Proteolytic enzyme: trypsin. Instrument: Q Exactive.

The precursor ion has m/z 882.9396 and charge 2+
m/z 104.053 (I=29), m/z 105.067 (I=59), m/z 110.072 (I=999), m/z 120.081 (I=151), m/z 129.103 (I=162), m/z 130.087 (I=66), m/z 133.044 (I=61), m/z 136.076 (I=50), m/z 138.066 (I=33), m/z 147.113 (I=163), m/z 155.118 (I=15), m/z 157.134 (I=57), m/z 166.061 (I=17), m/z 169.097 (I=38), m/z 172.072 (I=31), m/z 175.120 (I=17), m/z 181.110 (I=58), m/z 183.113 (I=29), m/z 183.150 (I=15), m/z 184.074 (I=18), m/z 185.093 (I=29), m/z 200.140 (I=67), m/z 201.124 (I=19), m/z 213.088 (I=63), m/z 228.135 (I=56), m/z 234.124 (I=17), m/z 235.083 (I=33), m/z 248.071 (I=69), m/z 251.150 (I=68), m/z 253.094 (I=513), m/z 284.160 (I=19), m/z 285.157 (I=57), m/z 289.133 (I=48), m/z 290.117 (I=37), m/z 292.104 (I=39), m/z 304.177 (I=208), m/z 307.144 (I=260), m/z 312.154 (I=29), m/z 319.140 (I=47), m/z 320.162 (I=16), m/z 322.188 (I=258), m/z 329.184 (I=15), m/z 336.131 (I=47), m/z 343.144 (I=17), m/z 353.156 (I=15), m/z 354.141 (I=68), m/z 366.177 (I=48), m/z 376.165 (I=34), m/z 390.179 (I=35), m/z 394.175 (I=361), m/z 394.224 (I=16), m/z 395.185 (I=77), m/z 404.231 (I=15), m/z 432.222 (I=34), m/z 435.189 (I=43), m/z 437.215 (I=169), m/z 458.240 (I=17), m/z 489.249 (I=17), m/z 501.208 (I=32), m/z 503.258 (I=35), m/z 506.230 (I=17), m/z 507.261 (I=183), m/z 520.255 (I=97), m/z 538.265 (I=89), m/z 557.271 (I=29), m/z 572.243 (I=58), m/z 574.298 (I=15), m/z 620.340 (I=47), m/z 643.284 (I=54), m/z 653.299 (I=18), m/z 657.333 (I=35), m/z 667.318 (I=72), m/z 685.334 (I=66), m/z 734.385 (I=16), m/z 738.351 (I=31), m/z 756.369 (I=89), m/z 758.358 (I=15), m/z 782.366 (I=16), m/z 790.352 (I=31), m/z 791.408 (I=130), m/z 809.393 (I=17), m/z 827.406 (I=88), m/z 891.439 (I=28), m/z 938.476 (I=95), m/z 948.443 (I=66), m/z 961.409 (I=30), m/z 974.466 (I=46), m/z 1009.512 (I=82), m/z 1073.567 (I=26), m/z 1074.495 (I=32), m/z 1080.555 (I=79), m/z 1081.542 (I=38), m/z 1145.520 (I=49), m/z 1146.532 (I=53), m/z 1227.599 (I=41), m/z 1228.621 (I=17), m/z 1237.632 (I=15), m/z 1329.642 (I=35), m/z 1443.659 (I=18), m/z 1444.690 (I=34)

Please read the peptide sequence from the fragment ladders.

A neutral mass of 1763.865 Da follows from the precursor at m/z 882.9396 with charge 2+.

y ladder from the C-terminus, baseline water + proton = 19.018:
y1 147.113: +128.095 = K
y2 307.144: +160.031 = C(+57.02)
y3 394.175: +87.031 = S
y4 507.261: +113.086 = L/I
y5 620.340: +113.079 = L/I
y6 734.385: +114.045 = N
y7 791.408: +57.023 = G
y8 938.476: +147.068 = F
y9 1009.512: +71.036 = A
y10 1080.555: +71.043 = A
From: last y ion; to: whole peptide (MH+); difference: 684.32 = residues left unassigned

b series, read from the N-terminus, starting from a proton (1.007):
b(n) 322.188: +321.181 = residues left unassigned
b(n) 437.215: +115.027 = D
b(n) 538.265: +101.050 = T
b(n) 685.334: +147.069 = F
b(n) 756.369: +71.035 = A
b(n) 827.406: +71.037 = A
b(n) 974.466: +147.060 = F
b(n) 1145.520: +171.054 = a gap, perhaps G + N

What the steps support is [gap 321.181]DTFAAFGNLLSC(+57.02)K; they leave the rest open. Leu and Ile weigh the same, so both are written L.

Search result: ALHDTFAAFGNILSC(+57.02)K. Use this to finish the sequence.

321.181: ALH, 321.180 by calculation
The whole peptide comes to 1763.866 Da, against 1763.865 measured.

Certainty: 99%
Peak annotations: 110.07 immonium H; 120.08 immonium F; 129.10 y1-H2O; 130.09 y1-NH3; 133.04 immonium C(cam); 147.11 y1; 157.13 a2; 172.07 internal-GN; 183.11 internal-LS-H2O; 200.14 internal-NI-CO; 201.12 internal-LS; 228.14 internal-NI; 248.07 internal-SC(+57.02); 251.15 internal-LH; 253.09 internal-HD; 285.16 internal-GNI; 289.13 y2-H2O; 290.12 y2-NH3; 304.18 b3-H2O; 307.14 y2; 319.14 internal-FGN; 320.16 internal-TFA; 322.19 b3; 336.13 internal-HDT-H2O; 354.14 internal-HDT; 366.18 internal-LHD; 376.17 y3-H2O; 390.18 internal-AFGN; 394.18 y3; 432.22 internal-FGNI; 435.19 internal-DTFA; 437.22 b4; 489.25 y4-H2O; 501.21 internal-HDTF; 507.26 y4; 520.26 b5-H2O; 538.27 b5; 620.34 y5; 657.33 a6; 667.32 b6-H2O; 685.33 b6; 734.39 y6; 738.35 b7-H2O; 756.37 b7; 782.37 y14-NH3²⁺; 791.41 y7; 809.39 b8-H2O; 827.41 b8; 938.48 y8; 974.47 b9; 1009.51 y9; 1080.56 y10; 1145.52 b11; 1146.53 b11 iso1